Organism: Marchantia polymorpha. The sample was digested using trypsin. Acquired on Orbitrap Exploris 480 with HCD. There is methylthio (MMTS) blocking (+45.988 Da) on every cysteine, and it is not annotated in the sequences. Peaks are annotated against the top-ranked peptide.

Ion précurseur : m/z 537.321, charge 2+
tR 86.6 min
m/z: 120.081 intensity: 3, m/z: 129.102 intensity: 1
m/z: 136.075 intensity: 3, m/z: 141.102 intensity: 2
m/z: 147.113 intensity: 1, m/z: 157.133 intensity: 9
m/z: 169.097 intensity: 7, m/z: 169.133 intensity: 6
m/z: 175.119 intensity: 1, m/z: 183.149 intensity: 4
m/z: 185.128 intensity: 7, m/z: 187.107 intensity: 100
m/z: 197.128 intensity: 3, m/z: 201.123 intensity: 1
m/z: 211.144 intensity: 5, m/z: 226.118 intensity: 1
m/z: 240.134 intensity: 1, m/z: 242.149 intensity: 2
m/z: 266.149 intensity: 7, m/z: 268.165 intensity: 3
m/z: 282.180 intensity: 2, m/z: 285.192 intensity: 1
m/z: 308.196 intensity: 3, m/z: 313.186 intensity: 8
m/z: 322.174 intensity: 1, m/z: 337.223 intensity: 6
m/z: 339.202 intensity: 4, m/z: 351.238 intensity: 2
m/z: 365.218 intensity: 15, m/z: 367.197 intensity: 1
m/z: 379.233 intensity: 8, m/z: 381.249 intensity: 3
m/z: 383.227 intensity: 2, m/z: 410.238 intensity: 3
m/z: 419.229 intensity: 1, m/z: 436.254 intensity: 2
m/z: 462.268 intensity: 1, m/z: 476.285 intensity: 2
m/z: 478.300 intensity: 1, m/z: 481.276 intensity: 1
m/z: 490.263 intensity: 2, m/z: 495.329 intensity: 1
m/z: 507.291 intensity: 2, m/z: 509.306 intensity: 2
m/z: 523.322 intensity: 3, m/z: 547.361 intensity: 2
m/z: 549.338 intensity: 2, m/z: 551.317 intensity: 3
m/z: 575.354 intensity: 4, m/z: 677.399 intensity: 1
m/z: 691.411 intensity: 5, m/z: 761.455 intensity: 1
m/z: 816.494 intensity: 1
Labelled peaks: 187.11 y2, 365.22 y4-H2O, 157.13 a2, 379.23 internal PLPA, 313.19 b3, 185.13 b2, 266.15 internal PAP, 169.10 y2-H2O, 169.13 internal PV-CO, 691.41 b7, 211.14 internal PL, 575.35 internal PLPAPV, 183.15 internal PL-CO, 339.20 internal LQP, 197.13 internal PV, 410.24 b4, 551.32 y6, 523.32 b5, 308.20 internal PLP, 268.17 y3-H2O, 242.15 internal LQ, 436.25 internal QPLP, 383.23 y4, 282.18 internal LPA, 476.29 internal PLPAP, 462.27 internal PAPVP, 495.33 a5, 226.12 internal QP, 761.46 y8, 285.19 a3
Leading candidate: ALQPLPAPVPA
Reliability: confident, 99%
Modified residues: none; Calculated monoisotopic mass: 1072.6281 Da; Explained intensity: 84%; Backbone bonds with an ion: 6 of 10; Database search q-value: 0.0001; Organism: Marchantia polymorpha